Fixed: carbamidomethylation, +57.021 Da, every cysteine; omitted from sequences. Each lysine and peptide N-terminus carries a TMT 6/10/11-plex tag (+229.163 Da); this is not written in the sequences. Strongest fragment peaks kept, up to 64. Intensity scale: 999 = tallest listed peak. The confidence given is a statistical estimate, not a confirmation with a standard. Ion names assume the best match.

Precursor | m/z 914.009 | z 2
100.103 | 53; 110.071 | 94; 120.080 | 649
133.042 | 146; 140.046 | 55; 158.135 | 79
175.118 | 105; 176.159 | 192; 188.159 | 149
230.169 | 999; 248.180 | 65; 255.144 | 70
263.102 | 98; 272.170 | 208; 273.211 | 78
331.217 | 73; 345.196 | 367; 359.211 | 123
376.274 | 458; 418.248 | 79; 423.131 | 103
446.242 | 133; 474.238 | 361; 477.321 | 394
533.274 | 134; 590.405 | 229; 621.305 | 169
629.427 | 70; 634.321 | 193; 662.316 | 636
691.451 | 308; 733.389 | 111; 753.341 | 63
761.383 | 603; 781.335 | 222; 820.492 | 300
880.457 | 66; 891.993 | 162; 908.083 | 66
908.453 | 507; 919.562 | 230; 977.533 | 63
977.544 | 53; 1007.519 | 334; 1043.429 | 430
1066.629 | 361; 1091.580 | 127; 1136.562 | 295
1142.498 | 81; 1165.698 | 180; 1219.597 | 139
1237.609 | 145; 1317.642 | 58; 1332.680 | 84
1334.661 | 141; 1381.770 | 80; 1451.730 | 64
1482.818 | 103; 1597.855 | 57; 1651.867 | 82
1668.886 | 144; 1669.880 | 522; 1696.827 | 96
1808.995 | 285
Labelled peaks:
Imm-F 120.080
whole tag 230.169
b1 345.196
y1 376.274
a2 418.248
b2 446.242
y2 477.321
b3 533.274
y3 590.405
a4 634.321
b4 662.316
y4 691.451
a5 733.389
b5 761.383
y5 820.492
a6 880.457
b6 908.453
y6 919.562
b7 1007.519
y7 1066.629
b8 1136.562
y8 1165.698
b9-H2O 1219.597
b9 1237.609
b10-H2O 1332.680
y10 1381.770
b11 1451.730
y11 1482.818
Putative peptide: DTSEVFVETLTK - almost certain
Modified residues: only the fixed ones
Elemental formula: C76[13C]8H137N15[15N]2O27
Matched intensity: 62%
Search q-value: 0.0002
Organism: Nematostella vectensis
Measured neutral mass: 1826.003 Da
Residues whose order the peaks leave open: none

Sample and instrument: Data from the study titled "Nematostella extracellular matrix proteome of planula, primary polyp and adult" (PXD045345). Sample organism: Nematostella vectensis. Conditions of this sample: material: decellularized mesoglea (extracellular matrix). Protease used: trypsin. MS instrument: Q Exactive.